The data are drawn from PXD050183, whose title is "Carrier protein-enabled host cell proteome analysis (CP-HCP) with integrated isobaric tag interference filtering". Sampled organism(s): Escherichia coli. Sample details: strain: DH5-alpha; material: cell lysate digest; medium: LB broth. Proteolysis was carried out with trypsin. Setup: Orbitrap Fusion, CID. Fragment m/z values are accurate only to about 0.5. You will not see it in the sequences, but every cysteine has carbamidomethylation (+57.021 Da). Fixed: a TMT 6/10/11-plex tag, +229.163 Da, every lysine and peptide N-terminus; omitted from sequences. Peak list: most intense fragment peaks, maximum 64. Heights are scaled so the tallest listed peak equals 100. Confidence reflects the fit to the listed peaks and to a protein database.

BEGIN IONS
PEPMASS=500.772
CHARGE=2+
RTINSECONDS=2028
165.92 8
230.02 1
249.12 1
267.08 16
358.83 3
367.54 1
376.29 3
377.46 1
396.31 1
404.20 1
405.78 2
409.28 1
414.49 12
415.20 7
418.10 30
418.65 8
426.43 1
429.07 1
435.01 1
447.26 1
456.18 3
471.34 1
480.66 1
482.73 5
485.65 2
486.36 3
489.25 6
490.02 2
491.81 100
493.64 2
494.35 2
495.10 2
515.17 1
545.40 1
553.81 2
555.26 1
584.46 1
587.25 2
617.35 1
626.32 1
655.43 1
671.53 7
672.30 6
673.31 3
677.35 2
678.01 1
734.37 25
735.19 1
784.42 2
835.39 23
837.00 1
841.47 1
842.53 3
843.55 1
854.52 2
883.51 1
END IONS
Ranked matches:
1. AGQTFTF (90%)
Modifications: only the fixed ones; Chemical formula: C44[13C]4H70N9[15N]O13; Bond coverage: 3 of 6; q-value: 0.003; Protein: Pyruvate kinase I (pykF, P0AD62); Peptide ends: one end was not made by the enzyme; Residues whose order the peaks leave open: A1-Q3, T4-F5
Peak identities: 165.92 [y1], 267.08 [y2], 486.36 [b3], 491.81 [precursor-H2O 2+], 734.37 [b5], 735.19 [b5 13C], 835.39 [b6]